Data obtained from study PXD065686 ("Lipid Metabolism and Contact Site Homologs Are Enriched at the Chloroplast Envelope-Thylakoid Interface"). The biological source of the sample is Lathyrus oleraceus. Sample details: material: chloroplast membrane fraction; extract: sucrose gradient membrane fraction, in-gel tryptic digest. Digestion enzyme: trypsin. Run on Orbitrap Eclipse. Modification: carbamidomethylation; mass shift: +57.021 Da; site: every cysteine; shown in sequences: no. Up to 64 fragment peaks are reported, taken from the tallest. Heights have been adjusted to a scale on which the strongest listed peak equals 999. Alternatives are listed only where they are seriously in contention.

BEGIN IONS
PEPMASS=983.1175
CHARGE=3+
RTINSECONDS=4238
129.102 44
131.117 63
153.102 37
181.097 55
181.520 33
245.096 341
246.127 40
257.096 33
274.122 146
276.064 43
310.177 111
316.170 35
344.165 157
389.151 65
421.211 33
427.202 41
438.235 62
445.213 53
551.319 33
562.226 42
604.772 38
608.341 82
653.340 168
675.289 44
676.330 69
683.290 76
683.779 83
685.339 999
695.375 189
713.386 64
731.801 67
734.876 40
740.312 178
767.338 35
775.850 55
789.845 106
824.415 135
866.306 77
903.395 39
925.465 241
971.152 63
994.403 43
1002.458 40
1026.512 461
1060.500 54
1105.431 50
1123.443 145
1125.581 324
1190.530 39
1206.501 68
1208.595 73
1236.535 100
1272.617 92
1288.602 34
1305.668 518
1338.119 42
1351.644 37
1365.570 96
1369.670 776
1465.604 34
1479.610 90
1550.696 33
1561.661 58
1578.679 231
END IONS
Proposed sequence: LCDSTCEKELENVPM(+15.99)VTTESGLQYK (secure)
Modified residues: oxidation on M15; Elemental formula: C122H199N31O47S3; Matched intensity: 85%; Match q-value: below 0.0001; Protein match: peptidylprolyl isomerase (KIW84_075613, A0A9D4VVT5); Position in protein: 96-120; Protein's organism: Pisum sativum
Assignments:
  310.177 y2
  438.235 y3
  551.319 y4
  608.341 y5
  695.375 y6
  824.415 y7
  925.465 y8
  1026.512 y9
  1125.581 y10
  1272.617 y11
  1369.670 y12
  685.339 y12++
  734.876 y13++
  274.122 b2
  389.151 b3
  866.306 b7
  994.403 b8
  1123.443 b9
  562.226 b9++
  1236.535 b10
  1365.570 b11
  683.290 b11++
  1479.610 b12
  740.312 b12++
  1578.679 b13
  789.845 b13++
  129.102 y1-H2O
  421.211 y3-NH3
  1305.668 y12-CH4SO
  653.340 y12-CH4SO++
  676.330 y12-H2O++
  1105.431 b9-H2O
  731.801 b12-NH3++
  1561.661 b13-NH3
  246.127 a2
  1550.696 a13
  245.096 internal-PM(+15.99)
  276.064 internal-CD
  344.165 internal-VPM(+15.99)
  445.213 internal-PM(+15.99)VT